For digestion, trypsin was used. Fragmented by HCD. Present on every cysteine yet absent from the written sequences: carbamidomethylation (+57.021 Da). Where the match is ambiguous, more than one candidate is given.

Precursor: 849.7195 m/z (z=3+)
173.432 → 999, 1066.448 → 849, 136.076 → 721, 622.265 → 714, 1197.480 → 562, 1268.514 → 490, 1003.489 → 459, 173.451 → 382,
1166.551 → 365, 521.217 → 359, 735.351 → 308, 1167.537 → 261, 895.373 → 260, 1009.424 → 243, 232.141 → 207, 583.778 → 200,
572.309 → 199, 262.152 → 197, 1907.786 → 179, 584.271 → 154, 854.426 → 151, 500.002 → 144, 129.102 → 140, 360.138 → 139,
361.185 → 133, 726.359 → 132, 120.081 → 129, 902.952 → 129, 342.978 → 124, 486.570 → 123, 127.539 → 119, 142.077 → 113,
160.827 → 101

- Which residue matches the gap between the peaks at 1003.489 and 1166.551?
  Gap 163.062: tyrosine (Y), residue mass 163.063.

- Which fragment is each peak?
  {"y2 +GR": 232.141, "y3 +E": 361.185, "y4 +C": 521.217, "y5 +T": 622.265, "y6 +I": 735.351, "y7 +C": 895.373, "y8 +N": 1009.424, "y9 +G": 1066.448, "y10 +M": 1197.480, "y11 +A": 1268.514, "b10": 1003.489, "b11 +Y": 1166.551, "imm. Y": 136.076}

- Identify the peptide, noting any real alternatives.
  - LGLGQAADYNYLAMGNCITCEGR (prob. 99%)

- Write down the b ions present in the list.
  b10 and b11.

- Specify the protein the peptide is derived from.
  Unconventional myosin-VIIa (Myo7a, P97479), residues 270 to 292.

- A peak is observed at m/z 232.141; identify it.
  For m/z 232.141, the assignment is y2: the last 2 residues (GR), charge 1+.